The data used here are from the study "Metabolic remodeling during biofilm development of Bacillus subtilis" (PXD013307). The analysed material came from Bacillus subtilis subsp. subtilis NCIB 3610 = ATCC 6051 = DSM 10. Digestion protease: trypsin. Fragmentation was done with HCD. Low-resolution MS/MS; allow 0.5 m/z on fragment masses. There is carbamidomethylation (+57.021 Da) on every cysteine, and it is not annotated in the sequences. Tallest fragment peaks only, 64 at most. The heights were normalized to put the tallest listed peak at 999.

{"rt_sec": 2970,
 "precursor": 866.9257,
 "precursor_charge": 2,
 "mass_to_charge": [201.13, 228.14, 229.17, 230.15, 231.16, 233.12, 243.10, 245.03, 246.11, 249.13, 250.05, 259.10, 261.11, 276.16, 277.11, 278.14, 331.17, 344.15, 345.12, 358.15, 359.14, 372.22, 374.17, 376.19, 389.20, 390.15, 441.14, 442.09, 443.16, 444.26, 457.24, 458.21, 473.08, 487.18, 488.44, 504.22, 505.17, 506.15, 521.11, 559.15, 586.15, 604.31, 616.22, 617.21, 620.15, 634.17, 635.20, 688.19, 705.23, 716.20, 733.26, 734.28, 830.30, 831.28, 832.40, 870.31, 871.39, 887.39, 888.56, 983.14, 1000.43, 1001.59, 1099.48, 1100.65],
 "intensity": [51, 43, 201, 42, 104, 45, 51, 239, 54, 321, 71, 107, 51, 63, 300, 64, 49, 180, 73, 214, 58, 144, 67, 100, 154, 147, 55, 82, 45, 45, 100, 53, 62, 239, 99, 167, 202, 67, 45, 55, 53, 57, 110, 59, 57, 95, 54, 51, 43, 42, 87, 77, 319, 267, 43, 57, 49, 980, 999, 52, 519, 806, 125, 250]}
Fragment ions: {"y2 +TR": 276.16, "y3 +I": 389.20, "y4 +D": 504.22, "y7 +PND": 830.30, "y8 +G": 887.39, "y8++": 444.26, "y9 +L": 1000.43, "y10 +V": 1099.48, "b2 +EF": 277.11, "b3 +L": 390.15, "b4 +D": 505.17, "b5 +E": 634.17, "y8-NH3": 870.31, "b5-H2O": 616.22, "a2": 249.13, "a6": 705.23, "b2-H2O or y2-NH3": 259.10, "b3-H2O or y3-NH3": 372.22, "b4-H2O or y4-NH3": 487.18, "y6 or b6": 733.26, "b4 isotope": 506.15}
Leading candidate: EFLDEVLGPNDDITR
Estimated confidence: confident
Elemental formula: C75H117N19O28
Calculated mass: 1731.8315 Da
Error: +3.1 ppm
Intensity explained: 45%
Backbone bonds with an ion: 10 of 14
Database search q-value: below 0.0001
Neutral mass: 1731.837 Da